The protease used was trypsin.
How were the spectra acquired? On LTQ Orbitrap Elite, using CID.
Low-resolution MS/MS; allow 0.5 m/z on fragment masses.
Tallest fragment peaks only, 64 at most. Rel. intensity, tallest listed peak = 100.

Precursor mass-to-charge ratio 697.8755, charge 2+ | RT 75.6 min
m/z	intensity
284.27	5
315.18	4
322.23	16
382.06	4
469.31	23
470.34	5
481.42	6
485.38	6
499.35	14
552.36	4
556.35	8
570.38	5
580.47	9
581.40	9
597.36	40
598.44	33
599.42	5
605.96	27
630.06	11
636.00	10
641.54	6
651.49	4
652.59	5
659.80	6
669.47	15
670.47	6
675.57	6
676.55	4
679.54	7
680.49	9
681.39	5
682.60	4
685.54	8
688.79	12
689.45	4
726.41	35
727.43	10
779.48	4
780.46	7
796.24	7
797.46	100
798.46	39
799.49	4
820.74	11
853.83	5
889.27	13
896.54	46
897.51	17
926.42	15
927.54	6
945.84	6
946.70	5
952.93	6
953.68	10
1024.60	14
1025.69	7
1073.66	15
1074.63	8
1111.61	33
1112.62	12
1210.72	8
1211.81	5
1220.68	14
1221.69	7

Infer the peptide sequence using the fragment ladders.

Converting the precursor at m/z 697.8755 (2+) to neutral mass gives 1393.736 Da.

From a start of water plus a proton (19.018), the y ions read from the C-terminal end:
y2 322.23: +303.21 = a gap consistent with F + R, or M(+15.99) + R
y3 469.31: +147.08 = F
y4 597.36: +128.05 = K/Q
y5 726.41: +129.05 = E
y6 797.46: +71.05 = A
y7 896.54: +99.08 = V
y8 1024.60: +128.06 = K/Q
y9 1111.61: +87.01 = S
y10 1210.72: +99.11 = V
Taking the last y ion from MH+ leaves 184.02 = a gap consistent with A + L/I, or P + S

For the b series, read from the N-terminus and start from a proton (1.007):
b 284.27: +283.26 = a gap consistent with P + W
b 499.35: +215.08 = a gap consistent with K/Q + S, or N + T
b 669.47: +170.12 = a gap consistent with A + V, or G + L/I
b 926.42: +256.95 = a gap consistent with A + W, or E + K/Q, or R + T
b 1073.66: +147.24 = F
b 1220.68: +147.02 = F
What is left from the last b ion to MH+ less water: 156.05 = R

So far the sequence reads [184.02 Da]VS(K/Q)VAE(K/Q)FFR, with masses in place of the unread parts.

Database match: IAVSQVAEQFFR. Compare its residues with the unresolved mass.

184.02 Da is IA, whose residues add up to 184.121.
Peptide mass: 1393.735 Da (calculated).

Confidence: almost certain, 99%
Fragment annotation:
284.27  b3+
322.23  y2+
469.31  y3+
470.34  y3+ isotope
481.42  b5-H2O+
499.35  b5+
556.35  y9++
570.38  a6+
580.47  b6-H2O+
581.40  b6-NH3+
597.36  y4+
605.96  y10++
651.49  b7-H2O+
669.47  b7+
670.47  b7+ isotope
688.79  p-H2O++
726.41  y5+
727.43  y5+ isotope
779.48  y6-H2O+
797.46  y6+
896.54  y7+
897.51  y7+ isotope
926.42  b9+
927.54  b9+ isotope
1024.60  y8+
1025.69  y8+ isotope
1073.66  b10+
1074.63  b10+ isotope
1111.61  y9+
1112.62  y9+ isotope
1210.72  y10+
1211.81  y10+ isotope
1220.68  b11+
1221.69  b11+ isotope